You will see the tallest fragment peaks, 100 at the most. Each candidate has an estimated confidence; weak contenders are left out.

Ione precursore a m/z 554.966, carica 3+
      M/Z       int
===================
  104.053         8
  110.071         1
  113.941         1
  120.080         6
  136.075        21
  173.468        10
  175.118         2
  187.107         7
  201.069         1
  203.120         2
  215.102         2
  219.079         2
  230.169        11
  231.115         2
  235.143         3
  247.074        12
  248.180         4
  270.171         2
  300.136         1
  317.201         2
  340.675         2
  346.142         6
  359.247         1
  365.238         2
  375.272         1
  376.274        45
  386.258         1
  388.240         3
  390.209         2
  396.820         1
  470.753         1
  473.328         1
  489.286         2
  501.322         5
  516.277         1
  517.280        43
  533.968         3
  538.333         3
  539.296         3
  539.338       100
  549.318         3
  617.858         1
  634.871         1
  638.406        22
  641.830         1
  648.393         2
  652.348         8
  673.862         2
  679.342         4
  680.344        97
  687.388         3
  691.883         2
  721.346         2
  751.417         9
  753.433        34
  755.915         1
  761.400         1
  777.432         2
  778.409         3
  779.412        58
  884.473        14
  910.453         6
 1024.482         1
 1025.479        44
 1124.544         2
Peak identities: 376.274 (y1 +K(tmt)) | 539.338 (y2 +Y) | 270.171 (y2²⁺) | 638.406 (y3 +V) | 753.433 (y4 +D) | 884.473 (y5 +M) | 317.201 (b1 +(tmt)-S) | 388.240 (b2 +A) | 517.280 (b3 +E) | 680.344 (b4 +Y) | 779.412 (b5 +V) | 910.453 (b6 +M) | 1025.479 (b7 +D) | 1124.544 (b8 +V) | 359.247 (y1-NH3) | 761.400 (b5-H2O) | 489.286 (a3) | 652.348 (a4) | 751.417 (a5) | 187.107 (internal DV-CO) | 203.120 (internal VM-CO) | 215.102 (internal DV) | 219.079 (internal MD-CO) | 231.115 (internal VM) | 247.074 (internal MD) | 346.142 (internal VMD) | 104.053 (immonium M) | 136.075 (immonium Y) | 230.169 (cleaved tag)
What it could be: {"(tmt)-SAEYVMDVYK(tmt)": "confident"}
Calculated mass: 1661.8740 Da; Backbone bonds with an ion: 9 of 9; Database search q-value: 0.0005; Taxon: Chaetomium thermophilum; Stretches of unproven order: none

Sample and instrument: Material from Thermochaetoides thermophila was analysed. The proteins underwent trypsin digestion. Instrument: Q Exactive Plus, HCD.